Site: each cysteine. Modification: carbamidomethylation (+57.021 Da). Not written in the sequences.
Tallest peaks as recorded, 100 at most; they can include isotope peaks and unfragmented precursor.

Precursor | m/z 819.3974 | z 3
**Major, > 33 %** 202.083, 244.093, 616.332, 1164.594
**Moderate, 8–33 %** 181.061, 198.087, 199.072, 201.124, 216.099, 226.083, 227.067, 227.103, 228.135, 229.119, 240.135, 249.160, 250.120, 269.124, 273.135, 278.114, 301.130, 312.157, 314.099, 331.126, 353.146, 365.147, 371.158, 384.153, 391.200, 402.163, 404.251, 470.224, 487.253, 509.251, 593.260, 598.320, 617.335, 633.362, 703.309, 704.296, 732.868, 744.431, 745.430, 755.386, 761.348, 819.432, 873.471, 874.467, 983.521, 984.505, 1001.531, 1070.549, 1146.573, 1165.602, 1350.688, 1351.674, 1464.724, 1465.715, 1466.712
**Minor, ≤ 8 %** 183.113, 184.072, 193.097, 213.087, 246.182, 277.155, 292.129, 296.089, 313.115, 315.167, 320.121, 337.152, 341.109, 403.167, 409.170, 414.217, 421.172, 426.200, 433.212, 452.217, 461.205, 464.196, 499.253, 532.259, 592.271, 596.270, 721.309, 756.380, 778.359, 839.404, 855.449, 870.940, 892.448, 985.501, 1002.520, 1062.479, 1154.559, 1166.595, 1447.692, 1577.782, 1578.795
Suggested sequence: ASQDISNYLNWYQQ(deam)KPDGTVK [near certain]
Modifications: deamidation on Q14; Monoisotopic mass: 2455.1656 Da; Error: +2.0 ppm; Intensity explained: 53%; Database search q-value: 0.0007; Order not shown by the fragments: A1-D4, I5-N7, P16-D17, G18-T19, V20-K21
Peak labels: y2 246.182, b3-H2O 269.124, int. SQD-H2O 313.115, int. ISN 315.167, int. SQD 331.126, int. SNY 365.147, int. PDGT 371.158, b4-H2O 384.153, int. NYL 391.200, b4 402.163, b4 M+1 403.167, y4 404.251, int. LNW 414.217, int. YQQ(deam) 421.172, int. NWY 464.196, int. Q(deam)KPD 470.224, y6-H2O 598.320, y6 616.332, y6 M+1 617.335, y12^2+ 732.868, y7 744.431, y7 M+1 745.430, y8-H2O 855.449, y14^2+ 870.940, y8 873.471, y8 M+1 874.467, y9-H2O 983.521, y9-NH3 984.505, y9-NH3 M+1 985.501, y9 1001.531, y10-H2O 1146.573, y10 1164.594, y10 M+1 1165.602, y10 M+2 1166.595, y11 1350.688, y12-NH3 1447.692, y12 1464.724, y12 M+1 1465.715, y12 M+2 1466.712, y13 1577.782, y13 M+1 1578.795

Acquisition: The digest was prepared with trypsin. These are HCD spectra acquired on Q Exactive.